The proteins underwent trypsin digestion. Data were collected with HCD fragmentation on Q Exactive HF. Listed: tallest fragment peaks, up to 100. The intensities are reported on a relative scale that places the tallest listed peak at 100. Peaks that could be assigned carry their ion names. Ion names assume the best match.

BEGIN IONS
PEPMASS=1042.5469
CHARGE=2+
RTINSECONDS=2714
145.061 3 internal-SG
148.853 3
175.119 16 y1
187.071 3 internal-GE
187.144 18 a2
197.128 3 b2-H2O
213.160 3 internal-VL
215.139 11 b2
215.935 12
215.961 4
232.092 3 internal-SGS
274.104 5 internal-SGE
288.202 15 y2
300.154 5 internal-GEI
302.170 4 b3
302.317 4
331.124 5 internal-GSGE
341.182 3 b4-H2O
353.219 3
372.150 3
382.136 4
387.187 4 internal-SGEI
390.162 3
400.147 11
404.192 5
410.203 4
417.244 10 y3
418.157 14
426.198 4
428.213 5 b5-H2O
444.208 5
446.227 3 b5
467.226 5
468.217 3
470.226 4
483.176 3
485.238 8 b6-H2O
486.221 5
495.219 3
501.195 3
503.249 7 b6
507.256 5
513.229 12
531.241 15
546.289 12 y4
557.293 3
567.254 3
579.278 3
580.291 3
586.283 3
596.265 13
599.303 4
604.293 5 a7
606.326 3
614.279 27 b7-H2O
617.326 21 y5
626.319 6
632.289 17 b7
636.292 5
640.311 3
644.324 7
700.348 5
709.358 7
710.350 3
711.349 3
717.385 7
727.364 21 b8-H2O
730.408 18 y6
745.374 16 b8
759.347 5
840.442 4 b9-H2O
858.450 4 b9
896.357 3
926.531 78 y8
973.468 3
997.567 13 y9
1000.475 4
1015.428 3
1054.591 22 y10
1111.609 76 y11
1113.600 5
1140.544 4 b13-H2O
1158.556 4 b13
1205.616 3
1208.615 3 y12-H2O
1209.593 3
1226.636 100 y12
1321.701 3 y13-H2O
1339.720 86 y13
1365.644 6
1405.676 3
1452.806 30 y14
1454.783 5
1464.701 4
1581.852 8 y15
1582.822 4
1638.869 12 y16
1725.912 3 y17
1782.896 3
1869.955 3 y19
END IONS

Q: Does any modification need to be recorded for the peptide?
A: The answer is no.

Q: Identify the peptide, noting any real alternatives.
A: TLSGSGEIIDGGAPVLAEEIR (high, 99%)

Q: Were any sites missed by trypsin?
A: None.